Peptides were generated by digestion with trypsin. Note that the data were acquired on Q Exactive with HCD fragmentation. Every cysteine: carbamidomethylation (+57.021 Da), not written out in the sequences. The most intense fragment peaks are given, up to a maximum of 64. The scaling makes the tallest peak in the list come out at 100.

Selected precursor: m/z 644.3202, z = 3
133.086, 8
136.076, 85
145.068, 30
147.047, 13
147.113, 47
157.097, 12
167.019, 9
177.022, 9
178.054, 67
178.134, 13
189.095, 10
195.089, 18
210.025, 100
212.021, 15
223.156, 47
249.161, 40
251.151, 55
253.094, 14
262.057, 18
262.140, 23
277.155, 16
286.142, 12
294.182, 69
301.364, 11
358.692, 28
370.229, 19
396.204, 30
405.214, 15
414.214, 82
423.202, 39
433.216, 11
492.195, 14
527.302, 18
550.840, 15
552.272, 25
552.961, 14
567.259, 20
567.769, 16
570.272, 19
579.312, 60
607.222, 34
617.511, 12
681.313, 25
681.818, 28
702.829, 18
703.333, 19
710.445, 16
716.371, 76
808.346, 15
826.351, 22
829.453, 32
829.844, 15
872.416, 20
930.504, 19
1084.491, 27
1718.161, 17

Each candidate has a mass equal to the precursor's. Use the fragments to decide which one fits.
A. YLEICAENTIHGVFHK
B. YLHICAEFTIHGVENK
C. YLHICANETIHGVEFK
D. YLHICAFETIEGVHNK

Option C. Matches (b and y ions) = 2 for A, 5 for B, 12 for C and 5 for D.

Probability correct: 0.99
Ion assignments:
| m/z | ion |
|---|---|
| 136.076 | imm(Y) |
| 414.214 | b3 |
| 716.371 | y6 |
| 294.182 | y2 |
| 579.312 | y5 |
| 251.151 | int(LH) |
| 147.113 | y1 |
| 223.156 | int(LH-28) |
| 249.161 | a2 |
| 423.202 | int(HGVE) |
| 829.453 | y7 |
| 396.204 | b3-18 |
| 358.692 | y6^2+ |
| 1084.491 | b9-18 |
| 552.272 | y14^3+ |
| 872.416 | b7 |
| 930.504 | y8 |
| 703.333 | y12^2+ M+1 |
| 195.089 | int(HG) |
| 527.302 | b4 |
| 702.829 | y12^2+ |
| 277.155 | b2 |
| 405.214 | y3-18 |
| 157.097 | int(GV) |
| 286.142 | int(GVE) |